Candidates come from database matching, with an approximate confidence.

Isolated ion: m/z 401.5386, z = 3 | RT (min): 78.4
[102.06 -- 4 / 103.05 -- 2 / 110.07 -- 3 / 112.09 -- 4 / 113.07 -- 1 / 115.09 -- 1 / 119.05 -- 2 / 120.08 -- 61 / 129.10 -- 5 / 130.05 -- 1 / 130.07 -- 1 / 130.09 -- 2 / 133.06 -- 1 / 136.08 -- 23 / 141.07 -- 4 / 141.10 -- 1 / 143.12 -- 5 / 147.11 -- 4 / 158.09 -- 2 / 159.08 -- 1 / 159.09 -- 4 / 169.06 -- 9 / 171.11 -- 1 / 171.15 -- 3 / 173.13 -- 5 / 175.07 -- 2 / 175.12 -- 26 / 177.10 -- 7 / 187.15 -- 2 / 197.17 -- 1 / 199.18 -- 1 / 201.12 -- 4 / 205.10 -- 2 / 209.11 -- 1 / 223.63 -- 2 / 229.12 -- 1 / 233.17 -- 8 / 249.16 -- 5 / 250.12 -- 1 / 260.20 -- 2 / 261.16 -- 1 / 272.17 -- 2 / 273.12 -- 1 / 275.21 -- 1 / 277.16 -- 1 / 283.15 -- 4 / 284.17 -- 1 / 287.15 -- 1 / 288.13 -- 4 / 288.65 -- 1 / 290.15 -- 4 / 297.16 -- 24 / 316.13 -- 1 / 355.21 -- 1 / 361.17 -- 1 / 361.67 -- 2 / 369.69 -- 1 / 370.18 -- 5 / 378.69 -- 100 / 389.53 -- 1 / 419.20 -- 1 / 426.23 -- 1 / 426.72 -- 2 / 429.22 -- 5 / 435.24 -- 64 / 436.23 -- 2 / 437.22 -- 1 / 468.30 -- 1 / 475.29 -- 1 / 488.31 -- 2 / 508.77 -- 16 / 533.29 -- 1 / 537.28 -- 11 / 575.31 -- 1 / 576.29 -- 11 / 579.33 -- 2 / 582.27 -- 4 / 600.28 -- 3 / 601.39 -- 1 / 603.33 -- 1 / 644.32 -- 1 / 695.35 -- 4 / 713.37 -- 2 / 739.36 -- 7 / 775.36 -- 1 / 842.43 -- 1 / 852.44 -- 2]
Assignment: EGFLYFRDR
Confidence in the match: firm, 99%
Modifications: none
Formula: C56H79N15O15
Precursor error: +5.0 ppm
Bond coverage: 8 of 8
Organism: Homo sapiens
Observed mass: 1201.594 Da
Order taken from the database: none
Assignments: 102.06 [a1] | 112.09 [immonium R-NH3] | 120.08 [immonium F] | 136.08 [immonium Y] | 158.09 [y1-NH3] | 159.08 [a2] | 169.06 [b2-H2O] | 175.12 [y1] | 177.10 [internal GF-CO] | 205.10 [internal GF] | 223.63 [y3 2+] | 233.17 [internal FL-CO] | 249.16 [internal LY-CO] | 261.16 [internal FL] | 273.12 [y2-NH3] | 277.16 [internal LY] | 288.65 [y4-NH3 2+] | 290.15 [y2] | 297.16 [y4 2+] | 316.13 [b3-H2O] | 369.69 [y5-H2O 2+] | 370.18 [y5-NH3 2+] | 378.69 [y5 2+] | 419.20 [internal FRD] | 426.23 [y6-H2O 2+] | 426.72 [y6-NH3 2+] | 435.24 [y6 2+] | 508.77 [y7 2+] | 537.28 [y8 2+] | 575.31 [y4-H2O] | 576.29 [y4-NH3] | 582.27 [internal YFRD] | 739.36 [b6-H2O] | 852.44 [y6-NH3]

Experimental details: Sample species: Homo sapiens. Sample conditions: method: Q Exactive, LC-MS/MS. Protease used: trypsin. MS2 fragmentation method: HCD.